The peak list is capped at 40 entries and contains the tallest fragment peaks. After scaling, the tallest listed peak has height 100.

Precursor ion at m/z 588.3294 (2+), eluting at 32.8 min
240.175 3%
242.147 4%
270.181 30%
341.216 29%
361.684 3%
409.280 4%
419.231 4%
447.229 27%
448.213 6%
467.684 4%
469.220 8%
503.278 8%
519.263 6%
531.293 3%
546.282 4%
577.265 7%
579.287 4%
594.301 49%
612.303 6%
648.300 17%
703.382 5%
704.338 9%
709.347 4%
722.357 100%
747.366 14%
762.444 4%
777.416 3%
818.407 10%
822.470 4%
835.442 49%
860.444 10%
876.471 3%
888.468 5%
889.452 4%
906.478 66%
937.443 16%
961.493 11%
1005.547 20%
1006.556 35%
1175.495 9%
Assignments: y4 447.229, y5 +F 594.301, y6 +Q 722.357, y6++ 361.684, y7 +I 835.442, y8 +A 906.478, y9 +V 1005.547, y9++ 503.278, b3 +AVV 270.181, b4 +A 341.216, y5-NH3 577.265, y6-H2O 704.338, y7-NH3 818.407, y8-H2O 888.468, y8-NH3 889.452
Peptide: AVVAIQFSNAR
Estimated probability: 99%
Formula: C52H86N16O15 | Theoretical neutral mass: 1174.6459 Da | Precursor error: -1.4 ppm | Share of listed intensity explained: 69% | Bonds covered: 6 of 10 | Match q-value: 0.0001 | Measured neutral mass: 1174.644 Da | Residues whose order the peaks leave open: A1-V2, S8-R11

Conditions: Organism of origin: Caulobacter vibrioides NA1000. The sample: strain: NA1000; medium: PYE. The proteins underwent trypsin digestion. The instrument used was timsTOF Pro.